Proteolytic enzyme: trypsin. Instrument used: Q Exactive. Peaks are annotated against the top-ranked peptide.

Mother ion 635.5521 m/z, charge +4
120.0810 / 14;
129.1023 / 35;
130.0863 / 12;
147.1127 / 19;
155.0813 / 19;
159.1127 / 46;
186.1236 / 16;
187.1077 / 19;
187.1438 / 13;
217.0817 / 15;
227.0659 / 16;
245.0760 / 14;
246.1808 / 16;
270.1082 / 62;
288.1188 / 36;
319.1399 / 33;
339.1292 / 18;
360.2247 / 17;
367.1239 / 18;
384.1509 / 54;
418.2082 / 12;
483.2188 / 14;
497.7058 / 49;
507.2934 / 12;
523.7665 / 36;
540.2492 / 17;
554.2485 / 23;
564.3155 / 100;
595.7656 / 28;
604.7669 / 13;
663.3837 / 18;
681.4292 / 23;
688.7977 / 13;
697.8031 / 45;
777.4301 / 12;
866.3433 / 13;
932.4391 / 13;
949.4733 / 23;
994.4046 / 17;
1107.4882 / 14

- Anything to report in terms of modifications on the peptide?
  Yes, list oxidation on M4.

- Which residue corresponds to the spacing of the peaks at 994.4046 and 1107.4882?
  The gap amounts to 113.0836; the matching residue is leucine or isoleucine (L/I) at residue mass 113.0841.

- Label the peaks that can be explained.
  147.1127 y1 +K, 246.1808 y2 +V, 360.2247 y3 +N, 507.2934 y4 +F, 564.3155 y5 +G, 663.3837 y6 +V, 777.4301 y7 +N, 949.4733 y9 +GD, 523.7665 y10++ +P, 187.1077 b2 +SV, 866.3433 b7, 994.4046 b8 +Q, 497.7058 b8++, 1107.4882 b9 +L, 554.2485 b9++, 604.7669 b10++ +T, 697.8031 b12++ +EG, 129.1023 y1-H2O, 130.0863 y1-NH3, 932.4391 y9-NH3, 595.7656 b10-H2O++, 688.7977 b12-H2O++, 159.1127 a2, 155.0813 internal PG, 270.1082 internal PGD, 288.1188 internal TEG, 319.1399 internal GFN, 384.1509 internal PGDN, 418.2082 internal NVGF, 483.2188 internal PGDNV, 120.0810 immonium F

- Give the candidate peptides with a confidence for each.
  SVEM[+15.9949]HHEQLTEGVPGDNVGFNVK
Conf.: probable

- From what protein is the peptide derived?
  Elongation factor 1-alpha (AA0117_g7114, A0A177DU31, Alternaria alternata), residues 288 to 310; number of other genes with the same peptide: 7.

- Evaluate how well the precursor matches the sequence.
  Error in ppm: -0.6 (calculated m/z 635.5525).